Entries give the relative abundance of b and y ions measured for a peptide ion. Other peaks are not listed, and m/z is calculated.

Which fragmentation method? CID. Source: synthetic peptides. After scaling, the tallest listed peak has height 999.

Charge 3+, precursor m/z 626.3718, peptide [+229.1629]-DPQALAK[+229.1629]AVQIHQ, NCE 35
284.135 90 y2
345.197 140 b1
397.219 30 y3
525.278 30 y4
526.824 10 y7(2+)
562.343 40 y8(2+)
570.308 20 b3
591.866 220 b7(2+)
627.385 20 b8(2+)
641.346 60 b4
676.919 320 b9(2+)
695.383 30 y6
740.948 889 b10(2+)
754.430 20 b5
766.959 170 y12(2+)
797.490 999 b11(2+)
825.467 20 b6
866.020 140 b12(2+)

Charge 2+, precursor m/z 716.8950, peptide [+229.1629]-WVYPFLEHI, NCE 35
269.161 100 y2
329.682 30 y5(2+)
398.203 40 y3
416.250 40 b1
459.740 20 y7(2+)
511.287 30 y4
515.318 80 b2
651.348 999 b8(2+)
658.356 20 y5
678.381 180 b3
755.409 60 y6
918.472 30 y7
922.502 130 b5
1017.540 20 y8
1035.587 170 b6
1164.629 589 b7

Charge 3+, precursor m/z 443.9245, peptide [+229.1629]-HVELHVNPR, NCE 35
175.119 140 y1
233.652 20 b2(2+)
243.145 10 y4(2+)
272.172 100 y2
298.174 200 b3(2+)
311.675 609 y5(2+)
354.716 110 b4(2+)
367.229 130 b1
368.217 999 y6(2+)
386.215 350 y3
423.245 759 b5(2+)
432.738 150 y7(2+)
466.298 100 b2
472.779 110 b6(2+)
482.272 80 y8(2+)
485.283 909 y4
529.801 110 b7(2+)
578.327 140 b8(2+)
595.340 719 b3
622.342 220 y5
708.424 360 b4
735.426 50 y6

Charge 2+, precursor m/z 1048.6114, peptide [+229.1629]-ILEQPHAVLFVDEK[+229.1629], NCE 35
343.254 150 b1
376.276 100 y1
456.338 160 b2
505.318 509 y2
509.798 20 b7(2+)
559.332 30 b8(2+)
585.381 470 b3
615.874 30 b9(2+)
620.345 170 y3
692.395 30 y10(2+)
713.440 769 b4
719.414 130 y4
796.456 20 b12(2+)
810.492 40 b5
820.946 10 y12(2+)
860.977 30 b13(2+)
866.482 280 y5
877.488 90 y13(2+)
947.551 200 b6
979.566 390 y6
1018.588 260 b7
1078.635 280 y7
1117.657 270 b8
1149.672 230 y8
1230.741 170 b9
1286.731 150 y9
1377.809 110 b10
1383.783 999 y10
1476.878 90 b11
1511.842 90 y11
1591.905 310 b12
1640.885 80 y12
1720.947 60 b13
1753.969 90 y13

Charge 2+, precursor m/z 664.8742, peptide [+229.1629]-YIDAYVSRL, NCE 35
375.235 10 y3
393.234 120 b1
474.303 20 y4
506.318 70 b2
599.327 190 b8(2+)
621.345 999 b3
637.367 30 y5
692.382 110 b4
708.404 919 y6
823.431 100 y7
855.445 210 b5
936.515 120 y8
954.513 140 b6
1041.545 40 b7

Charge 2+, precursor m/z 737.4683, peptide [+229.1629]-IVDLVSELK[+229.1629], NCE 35
343.254 220 b1
376.276 210 y1
442.323 170 b2
459.297 20 y6(2+)
489.360 270 y2
557.350 999 b3
618.402 110 y3
670.434 320 b4
705.434 539 y4
769.502 330 b5
804.503 280 y5
856.534 90 b6
917.587 839 y6
985.577 210 b7
1032.614 310 y7
1098.661 150 b8
1131.682 430 y8

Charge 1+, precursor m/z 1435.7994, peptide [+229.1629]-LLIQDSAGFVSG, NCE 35
456.338 110 b2
569.422 150 b3
697.481 180 b4
812.508 719 b5
899.540 210 b6
970.577 310 b7
1027.599 430 b8
1174.667 979 b9
1273.735 999 b10
1360.767 310 b11

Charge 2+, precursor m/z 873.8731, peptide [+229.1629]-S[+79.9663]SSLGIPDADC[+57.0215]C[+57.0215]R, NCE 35
397.169 30 b1
398.639 20 y6(2+)
447.166 10 y7(2+)
484.201 10 b2
495.180 160 y3
532.218 20 y9(2+)
571.233 440 b3
588.760 20 y10(2+)
610.207 20 y4
681.244 340 y5
684.317 999 b4
741.338 50 b5
796.271 50 y6
854.422 240 b6
893.324 380 y7
951.475 10 b7
1006.408 20 y8
1063.430 120 y9
1066.502 100 b8
1137.539 10 b9
1176.514 30 y10
1252.566 50 b10
1263.546 30 y11
1350.578 50 y12
1572.627 20 b12

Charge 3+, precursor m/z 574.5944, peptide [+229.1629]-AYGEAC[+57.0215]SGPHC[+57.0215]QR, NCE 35
301.207 150 b1
303.178 150 y2
349.164 250 y5(2+)
377.674 300 y6(2+)
421.190 599 y7(2+)
463.208 649 y3
464.271 350 b2
501.206 250 y8(2+)
521.292 200 b3
536.724 350 y9(2+)
600.267 200 y4
601.245 100 y10(2+)
629.756 50 y11(2+)
630.287 450 b10(2+)
650.335 999 b4
697.320 500 y5
710.303 200 b11(2+)
711.288 100 y12(2+)
721.372 699 b5
754.341 450 y6
774.332 300 b12(2+)
841.373 400 y7
881.402 250 b6
968.435 50 b7
1001.404 100 y8
1025.456 150 b8

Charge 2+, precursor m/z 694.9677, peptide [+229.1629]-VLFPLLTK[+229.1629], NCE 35
329.239 240 b1
376.276 80 y1
442.323 400 b2
477.323 140 y2
589.391 669 b3
590.407 190 y3
703.492 30 y4
799.528 110 b5
800.544 999 y5
912.612 80 b6
947.613 340 y6
1013.660 40 b7
1060.697 330 y7

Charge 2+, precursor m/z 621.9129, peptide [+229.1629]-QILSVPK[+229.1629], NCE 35
330.218 80 y4(2+)
358.229 340 b1
376.276 90 y1
443.302 80 y6(2+)
471.313 310 b2
473.328 999 y2
572.397 310 y3
584.397 320 b3
659.429 260 y4
671.429 260 b4
770.497 300 b5
772.513 340 y5
867.550 10 b6
885.597 250 y6

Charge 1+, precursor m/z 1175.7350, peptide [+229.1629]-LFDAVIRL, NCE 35
343.254 10 b1
401.287 10 y3
490.323 30 b2
500.355 20 y4
571.393 999 y5
605.350 360 b3
676.387 240 b4
686.420 50 y6
775.455 430 b5
833.488 20 y7
888.539 310 b6
1044.640 460 b7